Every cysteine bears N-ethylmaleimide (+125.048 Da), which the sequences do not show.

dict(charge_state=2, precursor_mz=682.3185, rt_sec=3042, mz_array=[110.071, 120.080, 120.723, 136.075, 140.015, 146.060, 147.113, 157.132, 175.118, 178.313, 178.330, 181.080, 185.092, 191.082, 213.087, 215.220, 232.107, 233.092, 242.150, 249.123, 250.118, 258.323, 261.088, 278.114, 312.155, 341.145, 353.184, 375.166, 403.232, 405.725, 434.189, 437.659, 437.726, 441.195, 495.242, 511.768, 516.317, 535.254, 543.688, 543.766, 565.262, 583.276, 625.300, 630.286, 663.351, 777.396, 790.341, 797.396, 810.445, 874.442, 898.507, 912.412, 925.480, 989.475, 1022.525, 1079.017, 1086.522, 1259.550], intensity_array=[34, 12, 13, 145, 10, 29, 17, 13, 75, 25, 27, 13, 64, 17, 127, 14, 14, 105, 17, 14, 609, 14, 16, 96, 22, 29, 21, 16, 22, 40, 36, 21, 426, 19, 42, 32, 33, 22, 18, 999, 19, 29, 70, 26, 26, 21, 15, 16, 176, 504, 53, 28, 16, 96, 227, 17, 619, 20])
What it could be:
#1 NYPDPNM[Oxidation]IIDR - 99%
Calculated monoisotopic mass: 1362.6238 Da
Precursor error: -1.0 ppm
Matched intensity: 85%
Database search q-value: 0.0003
Precursor neutral mass: 1362.622 Da
Order taken from the database: I9-D10
Peak identities: 175.118 = y1 | 403.232 = y3 | 516.317 = y4 | 663.351 = y5 | 777.396 = y6 | 874.442 = y7 | 437.726 = y7++ | 989.475 = y8 | 495.242 = y8++ | 1086.522 = y9 | 543.766 = y9++ | 625.300 = y10++ | 278.114 = b2 | 375.166 = b3 | 810.445 = y7-CH4SO | 405.725 = y7-CH4SO++ | 925.480 = y8-CH4SO | 1022.525 = y9-CH4SO | 511.768 = y9-CH4SO++ | 535.254 = y9-NH3++ | 261.088 = b2-NH3 | 250.118 = a2 | 185.092 = internal PD-CO | 213.087 = internal PD | 136.075 = Y immonium

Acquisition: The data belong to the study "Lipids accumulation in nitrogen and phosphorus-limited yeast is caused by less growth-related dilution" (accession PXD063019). Species in the dataset: Yarrowia lipolytica and Rhodotorula toruloides. Protease: trypsin. Precursors were fragmented using HCD.